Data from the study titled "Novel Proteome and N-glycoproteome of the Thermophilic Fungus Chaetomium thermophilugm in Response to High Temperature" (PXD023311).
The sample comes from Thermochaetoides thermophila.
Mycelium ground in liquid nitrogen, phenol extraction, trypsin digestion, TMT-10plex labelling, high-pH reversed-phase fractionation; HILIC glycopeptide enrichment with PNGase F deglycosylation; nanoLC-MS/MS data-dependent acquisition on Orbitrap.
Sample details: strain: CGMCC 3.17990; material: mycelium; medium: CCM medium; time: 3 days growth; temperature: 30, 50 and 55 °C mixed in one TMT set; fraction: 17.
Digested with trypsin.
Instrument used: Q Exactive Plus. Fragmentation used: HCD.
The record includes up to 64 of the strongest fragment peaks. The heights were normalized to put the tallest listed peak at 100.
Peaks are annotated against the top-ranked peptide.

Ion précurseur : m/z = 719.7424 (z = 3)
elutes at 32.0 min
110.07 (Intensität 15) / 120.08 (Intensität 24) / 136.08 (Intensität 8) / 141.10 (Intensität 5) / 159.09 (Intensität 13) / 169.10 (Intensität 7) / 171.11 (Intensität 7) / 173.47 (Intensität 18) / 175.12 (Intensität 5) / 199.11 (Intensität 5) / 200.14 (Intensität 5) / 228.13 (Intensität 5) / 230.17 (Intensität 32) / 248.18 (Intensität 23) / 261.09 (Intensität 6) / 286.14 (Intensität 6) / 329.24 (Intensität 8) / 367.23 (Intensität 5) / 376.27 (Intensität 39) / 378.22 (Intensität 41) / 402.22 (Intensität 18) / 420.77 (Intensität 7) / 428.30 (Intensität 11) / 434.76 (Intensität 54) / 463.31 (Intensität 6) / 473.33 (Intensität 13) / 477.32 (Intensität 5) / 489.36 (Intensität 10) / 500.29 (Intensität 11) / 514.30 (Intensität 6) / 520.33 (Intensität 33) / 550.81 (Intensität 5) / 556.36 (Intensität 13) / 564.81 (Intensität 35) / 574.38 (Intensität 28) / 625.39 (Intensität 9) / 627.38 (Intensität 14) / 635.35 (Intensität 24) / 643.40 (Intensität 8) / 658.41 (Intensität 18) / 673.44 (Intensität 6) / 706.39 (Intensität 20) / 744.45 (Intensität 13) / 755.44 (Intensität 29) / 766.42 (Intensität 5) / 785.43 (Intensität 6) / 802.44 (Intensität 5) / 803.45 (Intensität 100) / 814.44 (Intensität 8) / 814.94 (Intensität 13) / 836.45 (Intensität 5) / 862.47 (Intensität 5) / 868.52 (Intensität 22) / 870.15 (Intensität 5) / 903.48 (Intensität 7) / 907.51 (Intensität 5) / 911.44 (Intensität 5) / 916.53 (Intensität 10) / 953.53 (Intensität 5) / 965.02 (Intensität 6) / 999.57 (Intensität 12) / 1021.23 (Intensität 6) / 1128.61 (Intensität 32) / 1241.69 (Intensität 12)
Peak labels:
- y6, 803.45
- b5++, 434.76
- b4++, 378.22
- y1, 376.27
- b7++, 564.81
- y3, 520.33
- b7, 1128.61
- cleaved tag, 230.17
- b4, 755.44
- Imm-F, 120.08
- y4, 635.35
- b5, 868.52
- y5, 706.39
- y6++, 402.22
- Imm-H, 110.07
- b3, 627.38
- b8, 1241.69
- b6, 999.57
- b6++, 500.29
- y7, 916.53
- int(PA), 169.10
- y6-H2O, 785.43
- y2, 463.31
- int(ME), 261.09
- b2, 514.30
- int(PA-CO), 141.10
- b1, 367.23
Proposed sequence: (+229.16)-HFLQLMEILPADGSK(+229.16)
Reliability: 0.99
Molecular formula: C93[13C]8H163N21[15N]2O26S
Calculated monoisotopic mass: 2156.2069 Da
Precursor error: -0.7 ppm
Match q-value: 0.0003
Species: Chaetomium thermophilum
Observed mass: 2156.205 Da